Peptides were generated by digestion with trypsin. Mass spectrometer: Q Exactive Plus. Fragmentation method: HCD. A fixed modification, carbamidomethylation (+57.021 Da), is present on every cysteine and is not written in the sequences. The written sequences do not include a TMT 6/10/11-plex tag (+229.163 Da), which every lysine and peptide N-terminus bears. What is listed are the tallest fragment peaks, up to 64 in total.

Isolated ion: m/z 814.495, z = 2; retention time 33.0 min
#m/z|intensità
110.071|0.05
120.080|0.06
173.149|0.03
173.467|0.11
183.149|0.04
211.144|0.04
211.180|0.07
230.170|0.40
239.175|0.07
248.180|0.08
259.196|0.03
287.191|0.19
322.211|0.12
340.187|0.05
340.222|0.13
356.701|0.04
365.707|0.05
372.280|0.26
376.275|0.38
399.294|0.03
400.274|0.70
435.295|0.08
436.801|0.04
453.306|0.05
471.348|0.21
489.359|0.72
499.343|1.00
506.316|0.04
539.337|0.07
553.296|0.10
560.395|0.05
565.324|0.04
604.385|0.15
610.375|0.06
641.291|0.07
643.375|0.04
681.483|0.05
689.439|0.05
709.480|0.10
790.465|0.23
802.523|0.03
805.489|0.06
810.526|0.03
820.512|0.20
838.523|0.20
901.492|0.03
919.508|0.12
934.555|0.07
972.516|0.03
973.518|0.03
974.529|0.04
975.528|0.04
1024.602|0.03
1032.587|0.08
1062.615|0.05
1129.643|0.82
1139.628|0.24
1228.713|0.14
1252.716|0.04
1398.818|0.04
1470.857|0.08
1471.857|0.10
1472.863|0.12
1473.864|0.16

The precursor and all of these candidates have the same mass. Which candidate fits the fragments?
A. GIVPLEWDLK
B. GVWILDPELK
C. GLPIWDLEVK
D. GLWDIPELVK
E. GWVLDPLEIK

GIVPLEWDLK, listed as A. Compare the matched b and y ions: 17 for A, 5 for B, 7 for C, 5 for D and 5 for E.

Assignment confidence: 99%
Peak annotations:
183.149: internal PL-CO
211.144: internal PL
230.170: whole tag
259.196: a1
287.191: b1
340.187: internal PLE
372.280: a2
376.275: y1
400.274: b2
471.348: a3
489.359: y2
499.343: b3
565.324: y7++
604.385: y3
641.291: internal PLEWD
681.483: a5
709.480: b5
790.465: y4
805.489: parent-H2O++
810.526: a6
820.512: b6-H2O
838.523: b6
901.492: y5-H2O
919.508: y5
1024.602: b7
1032.587: y6
1129.643: y7
1139.628: b8
1228.713: y8
1252.716: b9